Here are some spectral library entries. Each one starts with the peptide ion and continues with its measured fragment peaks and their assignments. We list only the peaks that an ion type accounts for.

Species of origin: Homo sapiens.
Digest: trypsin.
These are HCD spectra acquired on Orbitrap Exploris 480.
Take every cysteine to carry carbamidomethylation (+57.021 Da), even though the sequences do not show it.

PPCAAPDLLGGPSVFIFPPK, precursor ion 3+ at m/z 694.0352
120.081 (rel. 13.53) <imm(F)>
129.103 (rel. 7.88) <y(1)-H2O>
147.113 (rel. 5.69) <y(1)>
157.098 (rel. 8.54) <int(PS-CO)>
167.082 (rel. 7.53) <int(PS-H2O)>
185.093 (rel. 9.67) <int(PS)>
195.113 (rel. 5.89) <b(2)>
226.157 (rel. 3.84) <y(2)-H2O>
228.135 (rel. 4.38) <int(LGG)>
244.166 (rel. 21.91) <y(2)>
245.129 (rel. 5.18) <int(FP)>
258.093 (rel. 3.55) <int(PC)>
266.150 (rel. 5.75) <int(PSV-H2O)>
284.161 (rel. 5.62) <int(PSV)>
341.219 (rel. 100.00) <y(3)>
355.144 (rel. 5.80) <b(3)>
426.181 (rel. 8.69) <b(4)>
469.226 (rel. 6.68) <a(5)>
488.286 (rel. 21.03) <y(4)>
497.216 (rel. 36.74) <b(5)>
516.301 (rel. 12.35) <y(9)++>
516.801 (rel. 13.90) <y(9)++ M+1>
601.372 (rel. 6.48) <y(5)>
691.382 (rel. 5.06) <int(PSVFIF)>
709.298 (rel. 67.63) <b(7)>
748.444 (rel. 20.70) <y(6)>
794.387 (rel. 13.98) <a(8)>
822.382 (rel. 70.51) <b(8)>
847.506 (rel. 7.57) <y(7)>
848.512 (rel. 7.73) <y(7) M+1>
934.544 (rel. 5.55) <y(8)>
935.555 (rel. 6.30) <y(8) M+1>
992.491 (rel. 5.01) <b(10)>
1031.595 (rel. 8.77) <y(9)>
1032.599 (rel. 9.81) <y(9) M+1>
1049.509 (rel. 4.60) <b(11)>
1145.638 (rel. 23.86) <y(11)>
1146.644 (rel. 31.93) <y(11) M+1>
Chance of being right: 99%

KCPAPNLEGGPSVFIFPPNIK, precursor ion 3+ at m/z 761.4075
102.055 (rel. 2.98) <imm(E)>
120.081 (rel. 25.61) <imm(F)>
129.102 (rel. 15.00) <y(1)-H2O>
130.086 (rel. 7.18) <y(1)-NH3>
133.043 (rel. 3.34) <imm(C(cam))>
141.102 (rel. 2.76) <int(PA-CO)>
147.113 (rel. 8.48) <y(1)>
155.082 (rel. 3.07) <int(GP)>
157.098 (rel. 4.66) <int(PS-CO)>
167.082 (rel. 7.46) <int(PS-H2O)>
169.098 (rel. 2.67) <int(PA)>
184.108 (rel. 2.73) <int(PN-CO)>
185.093 (rel. 3.83) <int(PS)>
212.103 (rel. 11.41) <int(PN)>
217.134 (rel. 3.30) <int(FP-CO)>
233.165 (rel. 11.67) <int(FI-CO)>
245.130 (rel. 3.20) <int(FP)>
260.198 (rel. 3.79) <y(2)>
261.159 (rel. 7.38) <int(FI)>
266.150 (rel. 5.55) <int(PAP)>
284.161 (rel. 3.52) <int(PSV)>
284.677 (rel. 3.66) <y(5)++>
289.133 (rel. 6.04) <b(2)>
309.157 (rel. 3.37) <int(PPN)>
325.186 (rel. 6.48) <int(PNL)>
329.127 (rel. 5.33) <int(CPA)>
358.213 (rel. 2.78) <y(6)++>
422.239 (rel. 6.34) <int(PPNI)>
440.197 (rel. 3.16) <b(4)-NH3>
454.230 (rel. 4.43) <int(PNLE)>
457.221 (rel. 8.84) <b(4)>
471.293 (rel. 13.73) <y(4)>
493.277 (rel. 2.57) <int(PAPNL)>
568.346 (rel. 100.00) <y(5)>
595.785 (rel. 7.71) <b(12)-H2O++>
622.321 (rel. 2.85) <int(PAPNLE)>
640.329 (rel. 4.86) <a(6)>
645.320 (rel. 9.37) <b(13)-H2O++>
654.322 (rel. 4.07) <b(13)++>
668.319 (rel. 10.83) <b(6)>
715.414 (rel. 49.22) <y(6)>
781.400 (rel. 6.93) <b(7)>
828.499 (rel. 17.91) <y(7)>
910.447 (rel. 7.59) <b(8)>
967.473 (rel. 4.67) <b(9)>
975.567 (rel. 29.79) <y(8)>
1024.487 (rel. 14.93) <b(10)>
1074.634 (rel. 3.31) <y(9)>
1161.670 (rel. 2.84) <y(10)>
1190.565 (rel. 7.61) <b(12)-H2O>
1208.575 (rel. 5.17) <b(12)>
1258.721 (rel. 3.94) <y(11)>
1307.645 (rel. 8.17) <b(13)>
1372.758 (rel. 3.38) <y(13)>
1454.714 (rel. 3.78) <b(14)>
Chance of being right: 99%